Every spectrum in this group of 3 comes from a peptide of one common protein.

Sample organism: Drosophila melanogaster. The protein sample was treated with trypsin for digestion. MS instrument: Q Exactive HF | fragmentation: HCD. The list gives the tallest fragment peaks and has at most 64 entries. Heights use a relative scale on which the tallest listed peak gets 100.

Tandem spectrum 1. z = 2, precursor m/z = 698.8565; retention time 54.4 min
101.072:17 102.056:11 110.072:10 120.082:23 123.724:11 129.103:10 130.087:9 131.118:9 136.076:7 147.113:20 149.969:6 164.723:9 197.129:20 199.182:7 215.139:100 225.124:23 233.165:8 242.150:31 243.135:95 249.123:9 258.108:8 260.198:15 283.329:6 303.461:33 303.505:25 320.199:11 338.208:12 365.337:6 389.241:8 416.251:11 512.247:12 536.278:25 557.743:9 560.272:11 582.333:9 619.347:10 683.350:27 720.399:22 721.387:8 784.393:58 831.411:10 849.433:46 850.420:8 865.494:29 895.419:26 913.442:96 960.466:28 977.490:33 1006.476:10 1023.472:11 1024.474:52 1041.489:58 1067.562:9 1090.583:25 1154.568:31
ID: ELLQETFM(+15.99)ELK [almost certain, 99%]
Peak labels:
Imm-Q 101.072
a1 102.056
Imm-F 120.082
y1-H2O 129.103
y1-NH3 130.087
y1 147.113
a2 215.139
b2-H2O 225.124
internal LQ 242.150
b2 243.135
internal TF 249.123
internal QE 258.108
y2 260.198
b3-H2O 338.208
y3 389.241
y8-H2O++ 512.247
y4 536.278
y5-CH4SO 619.347
y5 683.350
y6-CH4SO 720.399
y6 784.393
y7-CH4SO 849.433
y7-H2O 895.419
y7 913.442
y8-NH3 1024.474
y8 1041.489
y9-CH4SO 1090.583
y9 1154.568

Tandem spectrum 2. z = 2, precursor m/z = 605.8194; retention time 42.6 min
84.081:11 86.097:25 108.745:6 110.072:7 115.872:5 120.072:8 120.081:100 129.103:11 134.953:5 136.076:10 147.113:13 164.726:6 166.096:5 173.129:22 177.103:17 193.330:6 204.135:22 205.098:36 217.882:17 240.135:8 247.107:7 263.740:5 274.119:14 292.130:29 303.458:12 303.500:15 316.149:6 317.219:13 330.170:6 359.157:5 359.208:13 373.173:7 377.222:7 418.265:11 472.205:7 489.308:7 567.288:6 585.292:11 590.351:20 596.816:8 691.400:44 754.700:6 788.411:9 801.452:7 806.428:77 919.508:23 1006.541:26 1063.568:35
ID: FGSLDTTATLGK [almost certain, 99%]
Peak labels:
Imm-K-NH3 84.081
Imm-L/I 86.097
Imm-F 120.081
y1-H2O 129.103
y1 147.113
a2 177.103
y2 204.135
b2 205.098
b3-H2O 274.119
b3 292.130
internal SLD 316.149
y3 317.219
internal GSLD 373.173
y4 418.265
y5 489.308
y6 590.351
p-H2O++ 596.816
y7 691.400
y8-H2O 788.411
y8 806.428
y9 919.508
y10 1006.541
y11 1063.568

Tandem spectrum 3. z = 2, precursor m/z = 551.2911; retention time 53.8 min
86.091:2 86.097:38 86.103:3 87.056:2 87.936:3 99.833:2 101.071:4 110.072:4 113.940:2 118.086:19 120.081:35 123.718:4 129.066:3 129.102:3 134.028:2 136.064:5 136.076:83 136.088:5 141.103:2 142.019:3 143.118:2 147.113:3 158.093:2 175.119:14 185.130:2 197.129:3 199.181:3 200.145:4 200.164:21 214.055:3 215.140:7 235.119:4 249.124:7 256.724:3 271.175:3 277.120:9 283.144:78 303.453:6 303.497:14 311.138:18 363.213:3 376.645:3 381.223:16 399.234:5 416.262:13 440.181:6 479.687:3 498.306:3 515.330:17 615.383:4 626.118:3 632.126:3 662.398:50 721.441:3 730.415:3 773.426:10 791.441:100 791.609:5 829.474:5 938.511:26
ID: YFEFVQIR [almost certain, 99%]
Peak labels:
Imm-L/I 86.097
Imm-Q 101.071
Imm-F 120.081
Imm-Y 136.076
y1-NH3 158.093
y1 175.119
internal FE-CO 249.124
y2-NH3 271.175
internal FE 277.120
a2 283.144
b2 311.138
y3-NH3 399.234
y3 416.262
b3 440.181
y4-NH3 498.306
y4 515.330
y5 662.398
y6-H2O 773.426
y6 791.441
y7 938.511

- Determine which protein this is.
  tRNA (adenine(58)-N(1))-methyltransferase non-catalytic subunit TRM6 (Trmt6, Q8MS69).

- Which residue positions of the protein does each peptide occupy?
  FGSLDTTATLGK (29-40), YFEFVQIR (161-168), ELLQETFMELK (389-399).

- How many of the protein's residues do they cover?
  The peptides cover 31 of the 444 residues, i.e. 7%.